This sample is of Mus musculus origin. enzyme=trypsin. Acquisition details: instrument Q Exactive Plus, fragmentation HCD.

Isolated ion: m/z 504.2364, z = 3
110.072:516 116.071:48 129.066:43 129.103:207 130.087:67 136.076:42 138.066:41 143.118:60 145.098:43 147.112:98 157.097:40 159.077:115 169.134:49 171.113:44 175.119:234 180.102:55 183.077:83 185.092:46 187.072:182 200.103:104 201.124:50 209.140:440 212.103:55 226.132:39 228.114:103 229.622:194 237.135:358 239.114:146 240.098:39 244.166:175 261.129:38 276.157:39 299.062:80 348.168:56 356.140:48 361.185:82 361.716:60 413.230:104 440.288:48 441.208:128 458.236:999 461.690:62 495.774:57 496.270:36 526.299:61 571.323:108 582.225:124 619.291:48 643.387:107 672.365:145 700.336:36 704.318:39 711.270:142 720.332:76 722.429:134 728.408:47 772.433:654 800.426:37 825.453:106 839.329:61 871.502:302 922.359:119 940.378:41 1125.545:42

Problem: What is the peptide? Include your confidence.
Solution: THNNDEQTLPGER
ID confidence: 99%

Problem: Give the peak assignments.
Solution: imm(H) at 110.072, y(1)+ at 175.119, y(4)++ at 229.622, b(2)+ at 239.114, b(6)++ at 356.140, y(3)+ at 361.185, y(4)-NH3+ at 441.208, y(4)+ at 458.236, b(8)-H2O++ at 461.690, y(5)+ at 571.323, b(5)+ at 582.225, y(6)+ at 672.365, b(6)+ at 711.270, y(7)+ at 800.426, b(7)+ at 839.329, b(8)-H2O+ at 922.359, b(8)+ at 940.378